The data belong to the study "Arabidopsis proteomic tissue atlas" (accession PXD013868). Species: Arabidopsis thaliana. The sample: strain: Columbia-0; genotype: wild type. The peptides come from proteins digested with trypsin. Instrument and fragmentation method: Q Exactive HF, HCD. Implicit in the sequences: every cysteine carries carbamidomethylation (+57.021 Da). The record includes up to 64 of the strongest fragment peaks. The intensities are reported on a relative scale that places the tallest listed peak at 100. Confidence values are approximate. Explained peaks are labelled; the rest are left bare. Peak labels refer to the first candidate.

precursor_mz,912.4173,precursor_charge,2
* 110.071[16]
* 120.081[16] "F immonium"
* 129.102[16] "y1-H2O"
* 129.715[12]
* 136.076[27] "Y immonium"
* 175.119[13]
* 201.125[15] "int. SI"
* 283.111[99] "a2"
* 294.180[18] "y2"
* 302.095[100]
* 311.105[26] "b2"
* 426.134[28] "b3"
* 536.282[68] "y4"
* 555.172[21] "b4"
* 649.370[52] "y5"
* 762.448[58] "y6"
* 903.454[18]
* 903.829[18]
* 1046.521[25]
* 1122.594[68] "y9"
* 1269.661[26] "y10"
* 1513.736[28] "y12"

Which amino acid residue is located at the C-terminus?
K, lysine.

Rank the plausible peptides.
M(+15.99)YDEFCSILLNQFK
Est. probability: 99%

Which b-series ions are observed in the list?
b2, b3 and b4.

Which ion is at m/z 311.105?
m/z: 311.105 | Ion: b2 | Description: the first 2 residues (MY), charge 1+

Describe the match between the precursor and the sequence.
From the calculated m/z, 912.4208, an error of -3.8 ppm follows.

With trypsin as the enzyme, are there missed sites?
Count: 0.